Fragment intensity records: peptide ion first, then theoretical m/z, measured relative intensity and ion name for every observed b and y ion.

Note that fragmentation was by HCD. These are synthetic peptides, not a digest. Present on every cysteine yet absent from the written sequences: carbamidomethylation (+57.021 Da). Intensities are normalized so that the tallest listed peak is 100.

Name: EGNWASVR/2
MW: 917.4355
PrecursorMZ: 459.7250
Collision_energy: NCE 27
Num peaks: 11
175.119 12 y1
187.071 3 b2
274.187 10 y2
301.114 8 b3
309.672 3 y5++
361.219 74 y3
366.693 2 y6++
432.257 100 y4
618.336 32 y5
732.379 9 y6
789.400 5 y7

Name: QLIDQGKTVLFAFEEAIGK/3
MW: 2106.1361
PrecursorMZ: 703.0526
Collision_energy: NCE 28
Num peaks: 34
147.113 7 y1
204.134 38 y2
242.150 34 b2
317.218 16 y3
355.234 14 b3
388.255 12 y4
397.208 12 y7++
432.727 4 y8++
442.745 7 b8++
470.261 9 b4
492.280 7 b9++
506.261 14 y9++
517.298 25 y5
548.822 5 b10++
562.803 4 y10++
598.320 5 b5
646.341 41 y6
655.341 4 b6
755.419 9 y14++
783.436 4 b7
793.409 100 y7
819.448 11 y15++
860.451 4 b15++
864.446 100 y8
876.962 41 y16++
884.484 5 b8
933.504 57 y17++
983.552 9 b9
990.046 9 y18++
1011.515 93 y9
1096.636 5 b10
1124.599 34 y10
1223.667 5 y11
1324.715 9 y12

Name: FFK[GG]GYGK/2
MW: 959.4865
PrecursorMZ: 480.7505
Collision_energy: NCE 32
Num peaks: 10
147.113 17 y1
204.134 33 y2
295.144 12 b2
367.198 15 y3
407.216 14 y6++
424.219 76 y4
537.282 16 b3
666.357 100 y5
757.367 6 b5
813.425 54 y6

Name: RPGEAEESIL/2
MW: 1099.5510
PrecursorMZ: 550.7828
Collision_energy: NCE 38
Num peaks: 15
132.102 29 y1
245.186 9 y2
254.161 9 b2
256.135 1 b5++
311.183 1 b3
320.656 4 b6++
385.177 4 b7++
428.693 6 b8++
440.225 17 b4
485.235 1 b9++
511.262 24 b5
640.305 48 b6
769.348 66 b7
856.380 100 b8
969.464 11 b9